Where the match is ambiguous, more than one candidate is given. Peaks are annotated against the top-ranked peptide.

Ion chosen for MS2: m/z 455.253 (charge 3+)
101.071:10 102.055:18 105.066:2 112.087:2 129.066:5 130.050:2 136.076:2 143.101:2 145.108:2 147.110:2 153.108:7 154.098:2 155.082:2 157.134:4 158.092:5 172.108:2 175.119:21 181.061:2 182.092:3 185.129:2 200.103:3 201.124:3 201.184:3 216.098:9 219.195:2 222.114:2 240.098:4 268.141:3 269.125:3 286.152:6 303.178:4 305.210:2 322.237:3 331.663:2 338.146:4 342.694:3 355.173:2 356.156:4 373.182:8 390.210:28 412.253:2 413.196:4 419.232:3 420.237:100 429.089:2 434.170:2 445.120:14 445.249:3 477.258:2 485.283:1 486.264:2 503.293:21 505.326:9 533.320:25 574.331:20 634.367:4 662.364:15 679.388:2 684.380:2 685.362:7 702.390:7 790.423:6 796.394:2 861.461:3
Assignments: 101.071 -> immonium Q | 102.055 -> immonium E | 112.087 -> immonium R-17 | 157.134 -> int. AI-28 | 158.092 -> y1-17 | 172.108 -> int. QA-28 | 175.119 -> y1 | 185.129 -> int. AI | 200.103 -> int. QA | 201.124 -> int. IS | 216.098 -> int. SQ | 286.152 -> y2-17 | 303.178 -> y2 | 305.210 -> tag ion | 342.694 -> y6-18^2 | 373.182 -> y3-17 | 390.210 -> y3 | 420.237 -> b1 | 485.283 -> y4-18 | 486.264 -> y4-17 | 503.293 -> y4 | 505.326 -> a2 | 533.320 -> b2 | 574.331 -> y5 | 634.367 -> a3 | 662.364 -> b3 | 684.380 -> y6-18 | 685.362 -> y6-17 | 702.390 -> y6 | 790.423 -> b4 | 861.461 -> b5
Best hit: [+304.2054]-DLEQAISQR
Conf.: confident
Molecular formula: C50[13C]7H98N17[15N]O20; Calculated monoisotopic mass: 1362.7410 Da; Cleavages seen: 8 of 8; Protein: Transcription factor p65 (Rela, Q7TQN4); Order not shown by the fragments: none

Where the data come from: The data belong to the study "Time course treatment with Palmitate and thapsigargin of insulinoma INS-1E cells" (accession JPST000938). Source organism: Rattus rattus. Sample conditions: material: INS-1E insulinoma cells; strain: INS-1E. The digestion used trypsin. Spectra were recorded on LTQ Orbitrap Velos using HCD fragmentation.